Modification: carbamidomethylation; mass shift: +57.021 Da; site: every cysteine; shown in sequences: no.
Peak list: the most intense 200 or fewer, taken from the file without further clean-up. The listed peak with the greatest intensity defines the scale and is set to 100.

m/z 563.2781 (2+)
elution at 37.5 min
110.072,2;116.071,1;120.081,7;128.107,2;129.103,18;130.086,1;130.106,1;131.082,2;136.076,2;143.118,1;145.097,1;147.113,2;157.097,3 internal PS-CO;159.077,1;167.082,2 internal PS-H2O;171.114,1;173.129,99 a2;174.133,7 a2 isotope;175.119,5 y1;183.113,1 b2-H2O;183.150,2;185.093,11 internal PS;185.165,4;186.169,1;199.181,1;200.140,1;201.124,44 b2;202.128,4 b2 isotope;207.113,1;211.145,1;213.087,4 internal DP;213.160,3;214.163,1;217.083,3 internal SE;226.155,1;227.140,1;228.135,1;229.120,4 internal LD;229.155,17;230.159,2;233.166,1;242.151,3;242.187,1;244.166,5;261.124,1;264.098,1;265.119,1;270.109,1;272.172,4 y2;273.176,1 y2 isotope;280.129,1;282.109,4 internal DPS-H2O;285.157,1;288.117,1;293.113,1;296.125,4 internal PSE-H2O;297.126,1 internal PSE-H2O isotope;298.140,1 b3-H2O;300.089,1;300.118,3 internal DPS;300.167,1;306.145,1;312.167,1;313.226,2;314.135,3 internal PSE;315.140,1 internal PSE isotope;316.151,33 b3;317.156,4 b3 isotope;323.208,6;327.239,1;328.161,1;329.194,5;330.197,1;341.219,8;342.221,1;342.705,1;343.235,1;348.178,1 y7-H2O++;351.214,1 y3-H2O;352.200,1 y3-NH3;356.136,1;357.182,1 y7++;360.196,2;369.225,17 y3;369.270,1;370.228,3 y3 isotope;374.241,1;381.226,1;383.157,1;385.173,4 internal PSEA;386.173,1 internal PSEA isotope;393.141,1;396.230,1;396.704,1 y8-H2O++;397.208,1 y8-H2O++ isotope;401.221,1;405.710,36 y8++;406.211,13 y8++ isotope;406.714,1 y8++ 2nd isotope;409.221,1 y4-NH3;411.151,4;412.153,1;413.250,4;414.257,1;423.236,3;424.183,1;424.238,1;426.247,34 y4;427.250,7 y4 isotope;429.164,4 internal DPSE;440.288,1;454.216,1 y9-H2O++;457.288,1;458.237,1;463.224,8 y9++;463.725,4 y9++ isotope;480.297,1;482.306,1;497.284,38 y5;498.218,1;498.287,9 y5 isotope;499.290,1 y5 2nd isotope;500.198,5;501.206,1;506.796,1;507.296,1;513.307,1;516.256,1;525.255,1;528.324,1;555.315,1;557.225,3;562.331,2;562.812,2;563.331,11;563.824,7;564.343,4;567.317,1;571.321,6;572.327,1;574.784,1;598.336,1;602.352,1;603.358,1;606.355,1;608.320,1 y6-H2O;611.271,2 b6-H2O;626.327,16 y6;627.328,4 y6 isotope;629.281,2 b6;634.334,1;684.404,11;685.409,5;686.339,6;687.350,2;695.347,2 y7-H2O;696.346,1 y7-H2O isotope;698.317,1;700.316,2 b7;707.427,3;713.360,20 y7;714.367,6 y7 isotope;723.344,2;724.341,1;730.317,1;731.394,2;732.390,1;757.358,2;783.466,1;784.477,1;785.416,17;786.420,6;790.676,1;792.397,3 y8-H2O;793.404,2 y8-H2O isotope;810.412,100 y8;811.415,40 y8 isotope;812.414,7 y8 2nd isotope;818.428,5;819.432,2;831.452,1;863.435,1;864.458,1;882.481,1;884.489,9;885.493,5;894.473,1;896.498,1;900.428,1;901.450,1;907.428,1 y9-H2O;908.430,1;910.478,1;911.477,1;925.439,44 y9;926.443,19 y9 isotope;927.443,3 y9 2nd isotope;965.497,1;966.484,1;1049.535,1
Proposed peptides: {"SLDPSEAGPPR": 0.90}
Formula: C47H76N14O18
Theoretical neutral mass: 1124.5462 Da
Protein: Signaling lymphocytic activation molecule (SLAMF1, Q13291)
Taxon: Homo sapiens
Measured neutral mass: 1124.542 Da

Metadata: This one is from Homo sapiens. Fragmentation by HCD.